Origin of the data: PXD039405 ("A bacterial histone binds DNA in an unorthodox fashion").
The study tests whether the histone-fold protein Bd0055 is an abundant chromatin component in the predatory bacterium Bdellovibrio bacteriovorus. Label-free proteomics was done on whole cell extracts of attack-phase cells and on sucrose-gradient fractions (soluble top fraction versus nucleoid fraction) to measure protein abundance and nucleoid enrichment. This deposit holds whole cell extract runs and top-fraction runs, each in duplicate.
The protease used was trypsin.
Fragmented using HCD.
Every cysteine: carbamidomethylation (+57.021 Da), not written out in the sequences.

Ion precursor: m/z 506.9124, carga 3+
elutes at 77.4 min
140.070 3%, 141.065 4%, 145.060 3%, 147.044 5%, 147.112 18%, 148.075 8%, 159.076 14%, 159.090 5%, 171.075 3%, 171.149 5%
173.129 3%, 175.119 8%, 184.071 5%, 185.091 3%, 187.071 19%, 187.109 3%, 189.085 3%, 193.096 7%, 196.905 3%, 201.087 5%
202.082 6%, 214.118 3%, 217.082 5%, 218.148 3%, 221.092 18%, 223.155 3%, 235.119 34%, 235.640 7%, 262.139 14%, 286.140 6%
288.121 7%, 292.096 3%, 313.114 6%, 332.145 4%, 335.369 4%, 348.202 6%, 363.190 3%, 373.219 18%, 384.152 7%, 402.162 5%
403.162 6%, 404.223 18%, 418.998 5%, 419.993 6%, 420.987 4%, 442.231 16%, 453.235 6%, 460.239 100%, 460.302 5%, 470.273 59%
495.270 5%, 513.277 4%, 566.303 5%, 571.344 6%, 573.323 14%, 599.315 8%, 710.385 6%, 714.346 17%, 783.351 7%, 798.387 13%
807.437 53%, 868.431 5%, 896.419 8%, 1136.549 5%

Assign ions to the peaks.
147.112 is y1 +K; 262.139 is y2 +D; 363.190 is y3 +T; 460.239 is y4 +P; 573.323 is y5 +I; 710.385 is y6 +H; 807.437 is y7 +P; 404.223 is y7^2; 513.277 is y9^2 +AF; 221.092 is b2 +YG; 442.231 is y4-18; 193.096 is a2; 145.060 is int. GS; 184.071 is int. GGS-18; 189.085 is int. SE-28; 201.087 is int. EA; 202.082 is int. GGS; 217.082 is int. SE; 235.119 is int. PH; 288.121 is int. SEA; 348.202 is int. PHI; 495.270 is int. FPHI

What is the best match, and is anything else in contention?
YGGSEAFPHIPTDK
Confidence: firm

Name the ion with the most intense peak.
At m/z 460.239 the ion is y4, which denotes the last 4 residues (PTDK), charge 1+.

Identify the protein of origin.
nitrite reductase (cytochrome; ammonia-forming) (B9G79_05130, A0A1Z3N6A3, Bdellovibrio bacteriovorus), residues 77 to 90.

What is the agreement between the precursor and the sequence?
Referenced to the computed m/z of 506.9123, the error is +0.2 ppm.

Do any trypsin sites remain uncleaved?
No site was missed.